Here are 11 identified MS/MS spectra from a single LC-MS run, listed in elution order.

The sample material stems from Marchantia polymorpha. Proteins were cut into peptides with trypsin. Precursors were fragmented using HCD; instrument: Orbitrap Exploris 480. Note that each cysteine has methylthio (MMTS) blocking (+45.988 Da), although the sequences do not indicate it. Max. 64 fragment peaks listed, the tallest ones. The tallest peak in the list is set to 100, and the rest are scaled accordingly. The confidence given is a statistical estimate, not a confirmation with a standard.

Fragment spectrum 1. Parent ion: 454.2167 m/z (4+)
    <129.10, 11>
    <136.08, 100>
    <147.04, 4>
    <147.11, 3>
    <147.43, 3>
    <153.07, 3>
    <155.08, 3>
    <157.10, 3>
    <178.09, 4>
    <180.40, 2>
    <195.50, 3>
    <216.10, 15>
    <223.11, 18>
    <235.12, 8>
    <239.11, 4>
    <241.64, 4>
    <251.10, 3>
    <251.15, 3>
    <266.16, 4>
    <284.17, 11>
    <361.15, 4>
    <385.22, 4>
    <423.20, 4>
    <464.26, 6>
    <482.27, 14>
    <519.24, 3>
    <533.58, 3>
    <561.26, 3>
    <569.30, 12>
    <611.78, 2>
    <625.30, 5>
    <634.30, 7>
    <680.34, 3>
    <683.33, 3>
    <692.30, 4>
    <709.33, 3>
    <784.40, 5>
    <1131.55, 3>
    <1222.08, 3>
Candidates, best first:
1) YSQAPHTSSASQSPTHK, probability 0.99
Chemical formula: C76H116N24O28
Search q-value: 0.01
From protein: Protein kinase domain-containing protein (AXG93_3310s1170, A0A176W0X2)
Order not fixed by the main ion series: Y1-S2, Q3-P5, H6-A10, S11-Q12
Fragment assignments: {"147.11": "y1", "284.17": "y2", "385.22": "y3", "482.27": "y4", "241.64": "y4++", "569.30": "y5", "784.40": "y7", "634.30": "y12++", "251.10": "b2", "129.10": "y1-H2O", "266.16": "y2-H2O", "464.26": "y4-H2O", "680.34": "y6-NH3", "625.30": "y12-H2O++", "361.15": "b3-H2O", "223.11": "a2", "216.10": "internal SQ", "235.12": "internal PH", "239.11": "internal HT", "423.20": "internal PHTS", "136.08": "immonium Y"}

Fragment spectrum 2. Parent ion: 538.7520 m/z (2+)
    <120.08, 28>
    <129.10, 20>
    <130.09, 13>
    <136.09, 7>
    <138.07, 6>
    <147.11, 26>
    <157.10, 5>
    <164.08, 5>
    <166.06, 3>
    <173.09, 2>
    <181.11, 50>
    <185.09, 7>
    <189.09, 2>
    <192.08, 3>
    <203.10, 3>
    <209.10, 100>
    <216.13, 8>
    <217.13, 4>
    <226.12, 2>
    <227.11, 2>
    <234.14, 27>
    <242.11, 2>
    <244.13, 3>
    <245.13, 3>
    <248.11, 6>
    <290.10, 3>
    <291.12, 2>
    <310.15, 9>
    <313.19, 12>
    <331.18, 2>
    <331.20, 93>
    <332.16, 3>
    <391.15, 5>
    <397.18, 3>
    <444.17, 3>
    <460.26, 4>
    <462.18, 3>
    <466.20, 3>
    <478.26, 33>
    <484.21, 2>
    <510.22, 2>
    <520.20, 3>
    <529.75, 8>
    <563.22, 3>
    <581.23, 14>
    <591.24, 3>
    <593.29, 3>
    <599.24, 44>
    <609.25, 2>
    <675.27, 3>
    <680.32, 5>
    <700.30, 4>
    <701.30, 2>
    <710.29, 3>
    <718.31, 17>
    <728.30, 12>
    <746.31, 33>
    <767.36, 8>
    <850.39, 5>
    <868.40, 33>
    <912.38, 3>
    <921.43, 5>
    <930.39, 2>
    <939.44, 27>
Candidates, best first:
1) HATSSDFPSK, probability 0.99
Chemical formula: C46H69N13O17
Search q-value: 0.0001
Order not fixed by the main ion series: none
Fragment assignments: {"147.11": "y1", "234.14": "y2", "331.20": "y3", "478.26": "y4", "593.29": "y5", "680.32": "y6", "767.36": "y7", "868.40": "y8", "939.44": "y9", "209.10": "b2", "310.15": "b3", "397.18": "b4", "484.21": "b5", "599.24": "b6", "746.31": "b7", "930.39": "b9", "129.10": "y1-H2O", "130.09": "y1-NH3", "216.13": "y2-H2O", "313.19": "y3-H2O", "460.26": "y4-H2O", "850.39": "y8-H2O", "921.43": "y9-H2O", "466.20": "b5-H2O", "581.23": "b6-H2O", "291.12": "b6-H2O++", "728.30": "b7-H2O", "912.38": "b9-H2O", "181.11": "a2", "718.31": "a7", "529.75": "prec-H2O++", "157.10": "internal PS-CO", "173.09": "internal AT", "185.09": "internal PS", "189.09": "internal TS", "217.13": "internal FP-CO", "245.13": "internal FP", "290.10": "internal SSD", "332.16": "internal FPS", "391.15": "internal TSSD", "120.08": "immonium F"}

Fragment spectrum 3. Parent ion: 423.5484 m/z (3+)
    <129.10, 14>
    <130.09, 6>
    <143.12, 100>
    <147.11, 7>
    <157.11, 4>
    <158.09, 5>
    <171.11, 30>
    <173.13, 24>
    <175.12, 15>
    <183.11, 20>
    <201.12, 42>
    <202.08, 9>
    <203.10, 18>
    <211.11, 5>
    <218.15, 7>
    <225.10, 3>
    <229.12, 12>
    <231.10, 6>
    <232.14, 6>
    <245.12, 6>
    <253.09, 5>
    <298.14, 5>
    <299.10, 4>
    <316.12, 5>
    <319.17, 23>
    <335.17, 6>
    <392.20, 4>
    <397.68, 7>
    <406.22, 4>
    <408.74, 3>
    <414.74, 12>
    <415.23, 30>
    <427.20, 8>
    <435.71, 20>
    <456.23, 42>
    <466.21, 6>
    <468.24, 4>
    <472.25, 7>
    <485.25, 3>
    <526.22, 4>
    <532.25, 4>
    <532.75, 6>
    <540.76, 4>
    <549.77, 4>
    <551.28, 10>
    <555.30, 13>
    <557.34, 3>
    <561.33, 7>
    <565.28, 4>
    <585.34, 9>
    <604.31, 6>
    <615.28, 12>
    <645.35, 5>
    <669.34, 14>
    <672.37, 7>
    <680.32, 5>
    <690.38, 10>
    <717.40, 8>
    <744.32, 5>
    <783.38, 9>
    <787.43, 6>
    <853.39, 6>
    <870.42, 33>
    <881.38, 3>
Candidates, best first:
1) AVEVSNNVHSGR, probability 0.99
Chemical formula: C51H85N19O19
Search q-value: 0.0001
Order not fixed by the main ion series: A1-V2
Fragment assignments: {"175.12": "y1", "232.14": "y2", "319.17": "y3", "456.23": "y4", "555.30": "y5", "669.34": "y6", "335.17": "y6++", "783.38": "y7", "392.20": "y7++", "870.42": "y8", "435.71": "y8++", "485.25": "y9++", "549.77": "y10++", "171.11": "b2", "157.11": "y1-H2O", "158.09": "y1-NH3", "853.39": "y8-NH3", "427.20": "y8-NH3++", "540.76": "y10-H2O++", "468.24": "b5-H2O", "143.12": "a2", "201.12": "internal VE-CO", "202.08": "internal SN", "211.11": "internal VE-H2O", "225.10": "internal HS", "229.12": "internal VE", "316.12": "internal SNN"}
Probably mixed in: RESVLSR/2 at m/z 423.74, with b4 472.25, y5 561.33, b5 585.34, b6 672.37, y6 690.38

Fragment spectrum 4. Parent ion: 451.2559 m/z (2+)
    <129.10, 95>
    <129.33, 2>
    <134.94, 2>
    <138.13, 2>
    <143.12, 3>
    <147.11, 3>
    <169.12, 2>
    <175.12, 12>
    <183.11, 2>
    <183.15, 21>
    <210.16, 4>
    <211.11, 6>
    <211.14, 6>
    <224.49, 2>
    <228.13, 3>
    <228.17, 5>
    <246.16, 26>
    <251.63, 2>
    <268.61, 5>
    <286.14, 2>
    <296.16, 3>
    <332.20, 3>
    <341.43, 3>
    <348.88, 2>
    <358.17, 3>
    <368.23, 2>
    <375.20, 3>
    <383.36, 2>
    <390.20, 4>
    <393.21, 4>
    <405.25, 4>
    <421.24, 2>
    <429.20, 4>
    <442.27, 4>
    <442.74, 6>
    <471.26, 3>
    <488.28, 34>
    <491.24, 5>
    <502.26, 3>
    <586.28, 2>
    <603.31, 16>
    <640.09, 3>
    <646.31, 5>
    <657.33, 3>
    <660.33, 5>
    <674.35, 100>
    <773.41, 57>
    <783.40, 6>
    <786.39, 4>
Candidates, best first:
1) KVADLEAR, probability 0.99
Chemical formula: C38H68N12O13
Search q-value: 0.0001
Order not fixed by the main ion series: none
Fragment assignments: {"175.12": "y1", "246.16": "y2", "375.20": "y3", "488.28": "y4", "603.31": "y5", "674.35": "y6", "773.41": "y7", "228.17": "b2", "358.17": "y3-NH3", "471.26": "y4-NH3", "586.28": "y5-NH3", "210.16": "b2-H2O", "211.14": "b2-NH3", "442.74": "prec-NH3++", "286.14": "internal VAD", "429.20": "internal ADLE"}

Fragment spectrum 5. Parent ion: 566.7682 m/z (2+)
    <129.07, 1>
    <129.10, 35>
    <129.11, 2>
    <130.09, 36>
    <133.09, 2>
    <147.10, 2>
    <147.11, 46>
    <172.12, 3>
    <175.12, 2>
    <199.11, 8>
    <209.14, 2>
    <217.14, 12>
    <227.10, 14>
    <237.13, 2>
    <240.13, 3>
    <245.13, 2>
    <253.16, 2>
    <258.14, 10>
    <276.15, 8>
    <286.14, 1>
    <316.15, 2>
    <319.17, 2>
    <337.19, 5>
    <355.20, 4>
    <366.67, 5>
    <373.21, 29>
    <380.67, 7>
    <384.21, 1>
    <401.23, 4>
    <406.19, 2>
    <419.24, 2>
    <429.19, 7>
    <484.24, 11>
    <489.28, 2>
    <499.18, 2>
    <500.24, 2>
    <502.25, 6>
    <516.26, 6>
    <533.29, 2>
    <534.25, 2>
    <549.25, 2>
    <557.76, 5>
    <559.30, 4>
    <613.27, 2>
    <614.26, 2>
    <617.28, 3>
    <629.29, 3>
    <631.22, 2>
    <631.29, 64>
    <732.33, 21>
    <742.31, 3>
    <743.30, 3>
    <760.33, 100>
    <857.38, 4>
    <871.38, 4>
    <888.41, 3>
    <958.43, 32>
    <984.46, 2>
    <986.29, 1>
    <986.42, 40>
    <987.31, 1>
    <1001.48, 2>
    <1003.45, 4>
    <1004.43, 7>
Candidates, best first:
1) MLRDDEPEK, probability 0.99
Chemical formula: C46H77N13O18S
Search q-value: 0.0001
Order not fixed by the main ion series: none
Fragment assignments: {"147.11": "y1", "276.15": "y2", "373.21": "y3", "502.25": "y4", "617.28": "y5", "888.41": "y7", "1001.48": "y8", "245.13": "b2", "401.23": "b3", "516.26": "b4", "631.29": "b5", "316.15": "b5++", "760.33": "b6", "380.67": "b6++", "857.38": "b7", "429.19": "b7++", "986.42": "b8", "129.10": "y1-H2O", "130.09": "y1-NH3", "258.14": "y2-H2O", "355.20": "y3-H2O", "484.24": "y4-H2O", "871.38": "y7-NH3", "984.46": "y8-NH3", "384.21": "b3-NH3", "614.26": "b5-NH3", "742.31": "b6-H2O", "743.30": "b6-NH3", "217.14": "a2", "732.33": "a6", "958.43": "a8", "557.76": "prec-H2O++", "199.11": "internal EP-CO", "227.10": "internal EP", "500.24": "internal LRDD"}

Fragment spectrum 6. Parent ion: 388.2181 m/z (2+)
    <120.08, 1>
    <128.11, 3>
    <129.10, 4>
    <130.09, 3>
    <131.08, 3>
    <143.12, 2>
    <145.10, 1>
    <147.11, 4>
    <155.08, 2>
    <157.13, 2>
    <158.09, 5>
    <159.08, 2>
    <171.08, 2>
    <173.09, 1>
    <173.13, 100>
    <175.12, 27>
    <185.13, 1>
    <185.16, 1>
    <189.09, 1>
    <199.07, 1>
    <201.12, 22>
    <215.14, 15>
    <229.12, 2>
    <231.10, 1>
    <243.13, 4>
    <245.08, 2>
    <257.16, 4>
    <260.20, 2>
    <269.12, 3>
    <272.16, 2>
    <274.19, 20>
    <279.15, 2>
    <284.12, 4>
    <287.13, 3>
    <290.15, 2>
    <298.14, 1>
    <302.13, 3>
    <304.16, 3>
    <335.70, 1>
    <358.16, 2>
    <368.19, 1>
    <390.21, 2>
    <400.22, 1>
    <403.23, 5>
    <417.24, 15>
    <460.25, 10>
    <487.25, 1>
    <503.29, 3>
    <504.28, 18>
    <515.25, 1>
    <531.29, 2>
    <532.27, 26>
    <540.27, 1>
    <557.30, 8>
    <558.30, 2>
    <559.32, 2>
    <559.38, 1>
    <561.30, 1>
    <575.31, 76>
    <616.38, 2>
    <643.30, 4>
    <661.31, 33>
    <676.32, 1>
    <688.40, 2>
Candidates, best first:
1) SLATEVR, probability 0.99
Chemical formula: C32H58N10O12
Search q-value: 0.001
From protein: Protein CHUP1, chloroplastic (AXG93_1593s1130, A0A176WMQ7)
Order not fixed by the main ion series: none
Fragment assignments: {"175.12": "y1", "274.19": "y2", "403.23": "y3", "504.28": "y4", "575.31": "y5", "688.40": "y6", "201.12": "b2", "272.16": "b3", "158.09": "y1-NH3", "257.16": "y2-NH3", "487.25": "y4-NH3", "557.30": "y5-H2O", "279.15": "y5-H2O++", "335.70": "y6-H2O++", "173.13": "a2", "145.10": "internal AT-CO", "155.08": "internal AT-H2O", "157.13": "internal LA-CO", "173.09": "internal AT", "185.13": "internal LA", "229.12": "internal EV", "231.10": "internal TE", "284.12": "internal ATE-H2O", "302.13": "internal ATE"}

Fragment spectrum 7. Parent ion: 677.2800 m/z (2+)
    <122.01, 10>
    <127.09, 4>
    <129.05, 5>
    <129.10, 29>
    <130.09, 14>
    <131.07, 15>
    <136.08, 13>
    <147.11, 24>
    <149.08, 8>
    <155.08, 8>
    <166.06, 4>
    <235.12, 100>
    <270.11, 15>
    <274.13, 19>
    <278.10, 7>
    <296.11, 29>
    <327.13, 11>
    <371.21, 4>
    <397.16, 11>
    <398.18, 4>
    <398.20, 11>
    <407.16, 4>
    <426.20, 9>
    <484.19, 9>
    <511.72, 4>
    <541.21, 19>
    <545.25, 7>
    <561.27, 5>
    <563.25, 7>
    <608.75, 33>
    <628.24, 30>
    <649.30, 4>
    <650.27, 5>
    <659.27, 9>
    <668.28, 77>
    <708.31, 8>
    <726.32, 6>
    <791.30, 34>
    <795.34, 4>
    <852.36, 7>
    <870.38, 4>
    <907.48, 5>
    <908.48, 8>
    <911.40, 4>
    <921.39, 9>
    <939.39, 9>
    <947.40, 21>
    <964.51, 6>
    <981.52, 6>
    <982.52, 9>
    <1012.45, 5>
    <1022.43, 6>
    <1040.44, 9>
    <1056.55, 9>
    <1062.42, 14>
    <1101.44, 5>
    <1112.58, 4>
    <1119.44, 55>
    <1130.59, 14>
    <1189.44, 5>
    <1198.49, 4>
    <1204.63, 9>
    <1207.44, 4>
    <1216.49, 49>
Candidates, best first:
1) HPGDGVYSGSTCK, probability 0.99
Chemical formula: C55H84N16O20S2
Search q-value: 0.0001
Order not fixed by the main ion series: G5-V6
Fragment assignments: {"147.11": "y1", "296.11": "y2", "397.16": "y3", "484.19": "y4", "541.21": "y5", "628.24": "y6", "791.30": "y7", "947.40": "y9", "1062.42": "y10", "1119.44": "y11", "1216.49": "y12", "608.75": "y12++", "235.12": "b2", "407.16": "b4", "563.25": "b6", "726.32": "b7", "870.38": "b9", "1207.44": "b12", "129.10": "y1-H2O", "130.09": "y1-NH3", "278.10": "y2-H2O", "1101.44": "y11-H2O", "1198.49": "y12-H2O", "274.13": "b3-H2O", "545.25": "b6-H2O", "708.31": "b7-H2O", "795.34": "b8-H2O", "398.18": "b8-H2O++", "852.36": "b9-H2O", "939.39": "b10-H2O", "1040.44": "b11-H2O", "1189.44": "b12-H2O", "668.28": "prec-H2O++", "127.09": "internal PG-CO", "155.08": "internal PG", "270.11": "internal PGD", "327.13": "internal PGDG", "426.20": "internal PGDGV", "136.08": "immonium Y"}

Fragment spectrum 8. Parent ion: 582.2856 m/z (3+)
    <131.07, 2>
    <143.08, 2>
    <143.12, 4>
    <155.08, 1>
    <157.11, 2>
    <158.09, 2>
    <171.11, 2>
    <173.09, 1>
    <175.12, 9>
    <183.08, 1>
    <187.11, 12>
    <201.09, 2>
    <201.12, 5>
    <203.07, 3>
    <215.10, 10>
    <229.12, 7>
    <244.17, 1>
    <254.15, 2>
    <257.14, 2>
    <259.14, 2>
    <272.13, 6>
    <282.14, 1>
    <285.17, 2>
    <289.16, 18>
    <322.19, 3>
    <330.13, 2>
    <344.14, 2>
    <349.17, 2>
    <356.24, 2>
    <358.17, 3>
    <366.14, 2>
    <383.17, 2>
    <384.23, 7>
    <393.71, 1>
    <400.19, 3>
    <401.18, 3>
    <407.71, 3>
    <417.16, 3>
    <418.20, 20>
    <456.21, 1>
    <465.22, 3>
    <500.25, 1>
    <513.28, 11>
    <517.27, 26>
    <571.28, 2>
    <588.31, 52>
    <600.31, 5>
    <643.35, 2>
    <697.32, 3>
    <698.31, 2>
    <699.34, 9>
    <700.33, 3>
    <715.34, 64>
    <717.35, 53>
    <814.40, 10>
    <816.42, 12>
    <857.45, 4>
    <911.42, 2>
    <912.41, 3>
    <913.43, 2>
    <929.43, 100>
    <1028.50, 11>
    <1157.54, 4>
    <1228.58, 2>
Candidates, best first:
1) RQVESDVDVEAVENR, probability 0.99
Chemical formula: C70H117N23O29
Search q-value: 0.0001
From protein: Uncharacterized protein (AXG93_223s1080, A0A176W730)
Order not fixed by the main ion series: R1-Q2
Fragment assignments: {"175.12": "y1", "289.16": "y2", "418.20": "y3", "517.27": "y4", "259.14": "y4++", "588.31": "y5", "717.35": "y6", "816.42": "y7", "285.17": "b2", "384.23": "b3", "513.28": "b4", "257.14": "b4++", "600.31": "b5", "715.34": "b6", "358.17": "b6++", "814.40": "b7", "407.71": "b7++", "929.43": "b8", "465.22": "b8++", "1028.50": "b9", "1157.54": "b10", "1228.58": "b11", "157.11": "y1-H2O", "158.09": "y1-NH3", "272.13": "y2-NH3", "400.19": "y3-H2O", "401.18": "y3-NH3", "500.25": "y4-NH3", "571.28": "y5-NH3", "699.34": "y6-H2O", "697.32": "b6-H2O", "698.31": "b6-NH3", "349.17": "b6-H2O++", "911.42": "b8-H2O", "912.41": "b8-NH3", "456.21": "b8-H2O++", "356.24": "a3", "143.12": "internal AV-CO", "171.11": "internal AV", "173.09": "internal EA-CO", "183.08": "internal EA-H2O", "187.11": "internal DV-CO", "201.09": "internal EA", "201.12": "internal VE-CO", "203.07": "internal SD", "215.10": "internal DV", "229.12": "internal VE", "330.13": "internal DVD", "344.14": "internal DVE", "417.16": "internal SDVD"}

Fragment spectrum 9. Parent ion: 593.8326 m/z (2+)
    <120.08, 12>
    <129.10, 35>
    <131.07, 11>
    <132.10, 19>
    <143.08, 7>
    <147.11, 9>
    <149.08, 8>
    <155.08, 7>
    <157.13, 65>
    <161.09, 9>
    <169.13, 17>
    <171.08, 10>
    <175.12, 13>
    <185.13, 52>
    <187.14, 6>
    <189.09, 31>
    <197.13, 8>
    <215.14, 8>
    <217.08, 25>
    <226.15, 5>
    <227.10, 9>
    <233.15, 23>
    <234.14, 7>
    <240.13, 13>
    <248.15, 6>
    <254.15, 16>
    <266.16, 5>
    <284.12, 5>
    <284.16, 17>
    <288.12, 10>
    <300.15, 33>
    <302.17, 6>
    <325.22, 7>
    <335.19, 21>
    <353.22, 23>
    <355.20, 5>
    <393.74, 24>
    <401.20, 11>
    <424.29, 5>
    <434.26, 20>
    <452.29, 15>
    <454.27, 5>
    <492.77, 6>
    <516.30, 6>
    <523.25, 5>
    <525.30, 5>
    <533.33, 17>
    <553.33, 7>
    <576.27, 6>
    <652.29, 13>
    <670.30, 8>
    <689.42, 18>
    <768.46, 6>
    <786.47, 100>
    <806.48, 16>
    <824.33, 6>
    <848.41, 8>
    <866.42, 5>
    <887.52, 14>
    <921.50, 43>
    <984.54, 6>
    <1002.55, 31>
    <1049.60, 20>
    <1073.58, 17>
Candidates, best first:
1) LADTPGVVVTSK, probability 0.90
Chemical formula: C52H91N13O18
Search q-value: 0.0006
From protein: Endoplasmin homolog (AXG93_4324s1130, A0A176VZX9)
Order not fixed by the main ion series: G6-V7
Fragment assignments: {"147.11": "y1", "234.14": "y2", "335.19": "y3", "434.26": "y4", "533.33": "y5", "689.42": "y7", "786.47": "y8", "393.74": "y8++", "887.52": "y9", "1002.55": "y10", "1073.58": "y11", "185.13": "b2", "300.15": "b3", "401.20": "b4", "129.10": "y1-H2O", "516.30": "y5-NH3", "768.46": "y8-H2O", "984.54": "y10-H2O", "492.77": "y10-H2O++", "157.13": "a2", "155.08": "internal PG", "161.09": "internal TS-CO", "171.08": "internal TS-H2O", "189.09": "internal TS", "217.08": "internal DT", "254.15": "internal PGV", "288.12": "internal ADT", "353.22": "internal PGVV", "355.20": "internal TPGV", "452.29": "internal PGVVV", "553.33": "internal PGVVVT"}

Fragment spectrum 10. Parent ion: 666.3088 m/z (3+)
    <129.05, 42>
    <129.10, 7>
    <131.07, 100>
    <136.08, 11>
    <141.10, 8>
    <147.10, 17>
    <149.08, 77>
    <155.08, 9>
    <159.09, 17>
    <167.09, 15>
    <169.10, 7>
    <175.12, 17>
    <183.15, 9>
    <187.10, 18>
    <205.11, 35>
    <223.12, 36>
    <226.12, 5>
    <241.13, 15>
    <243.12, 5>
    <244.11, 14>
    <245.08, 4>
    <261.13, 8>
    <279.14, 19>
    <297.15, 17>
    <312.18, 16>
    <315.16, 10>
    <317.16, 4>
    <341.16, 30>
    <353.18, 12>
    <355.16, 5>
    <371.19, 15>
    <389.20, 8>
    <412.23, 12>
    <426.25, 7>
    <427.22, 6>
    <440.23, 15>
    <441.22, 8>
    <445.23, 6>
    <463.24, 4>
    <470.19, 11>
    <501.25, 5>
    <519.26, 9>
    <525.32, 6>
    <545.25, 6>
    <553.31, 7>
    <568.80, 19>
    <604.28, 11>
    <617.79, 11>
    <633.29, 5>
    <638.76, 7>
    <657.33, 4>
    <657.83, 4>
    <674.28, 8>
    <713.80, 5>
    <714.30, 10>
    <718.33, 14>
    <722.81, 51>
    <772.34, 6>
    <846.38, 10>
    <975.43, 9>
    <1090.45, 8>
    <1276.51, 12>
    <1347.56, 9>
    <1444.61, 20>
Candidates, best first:
1) LPGWVPAGEDEQNYEHR, probability 0.99
Chemical formula: C88H125N25O29
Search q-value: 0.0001
From protein: COP1-interacting protein 7 (AXG93_3544s1010, A0A176VPS5)
Order not fixed by the main ion series: L1-W4, G8-E9
Fragment assignments: {"175.12": "y1", "312.18": "y2", "441.22": "y3", "604.28": "y4", "718.33": "y5", "846.38": "y6", "975.43": "y7", "1090.45": "y8", "1276.51": "y10", "638.76": "y10++", "1347.56": "y11", "674.28": "y11++", "1444.61": "y12", "722.81": "y12++", "772.34": "y13++", "553.31": "b5", "713.80": "y12-H2O++", "714.30": "y12-NH3++", "183.15": "a2", "525.32": "a5", "226.12": "internal PAG", "341.16": "internal PGW", "355.16": "internal PAGE", "440.23": "internal PGWV", "470.19": "internal PAGED", "136.08": "immonium Y", "159.09": "immonium W"}

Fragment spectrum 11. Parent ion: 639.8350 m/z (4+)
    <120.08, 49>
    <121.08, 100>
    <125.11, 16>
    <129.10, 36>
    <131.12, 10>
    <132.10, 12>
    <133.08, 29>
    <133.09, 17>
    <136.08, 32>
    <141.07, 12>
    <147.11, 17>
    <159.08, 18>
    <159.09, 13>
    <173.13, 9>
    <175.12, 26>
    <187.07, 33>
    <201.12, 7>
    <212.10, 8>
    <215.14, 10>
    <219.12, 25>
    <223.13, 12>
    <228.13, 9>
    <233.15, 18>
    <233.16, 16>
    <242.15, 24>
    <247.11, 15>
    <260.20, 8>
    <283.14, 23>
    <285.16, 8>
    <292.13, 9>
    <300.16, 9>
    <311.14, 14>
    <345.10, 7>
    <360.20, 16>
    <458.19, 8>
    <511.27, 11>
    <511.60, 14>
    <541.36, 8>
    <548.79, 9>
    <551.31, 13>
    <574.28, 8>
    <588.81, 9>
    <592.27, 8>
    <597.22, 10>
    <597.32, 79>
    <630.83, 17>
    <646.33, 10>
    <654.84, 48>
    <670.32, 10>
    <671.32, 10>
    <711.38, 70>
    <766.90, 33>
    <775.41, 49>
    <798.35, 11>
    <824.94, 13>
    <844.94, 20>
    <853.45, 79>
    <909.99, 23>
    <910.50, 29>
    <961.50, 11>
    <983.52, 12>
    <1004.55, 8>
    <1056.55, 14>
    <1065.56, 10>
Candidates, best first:
1) GELQYFIGVQLDGSEHIEPIRR, probability 0.99
Chemical formula: C114H178N32O35
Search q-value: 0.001
From protein: non-specific serine/threonine protein kinase (AXG93_2587s1380, A0A176WSA1)
Order not fixed by the main ion series: G1-E2, Q4-Y5, G13-E18, P19-R21
Fragment assignments: {"175.12": "y1", "541.36": "y4", "597.32": "y10++", "654.84": "y11++", "711.38": "y12++", "775.41": "y13++", "824.94": "y14++", "853.45": "y15++", "909.99": "y16++", "983.52": "y17++", "187.07": "b2", "300.16": "b3", "588.81": "y10-NH3++", "646.33": "y11-NH3++", "766.90": "y13-NH3++", "844.94": "y15-NH3++", "1056.55": "y18-NH3++", "159.08": "a2", "228.13": "internal VQ", "242.15": "internal LQ", "283.14": "internal YF-CO", "285.16": "internal GVQ", "292.13": "internal QY", "311.14": "internal YF", "120.08": "immonium F", "136.08": "immonium Y", "910.50": "y16++ iso1"}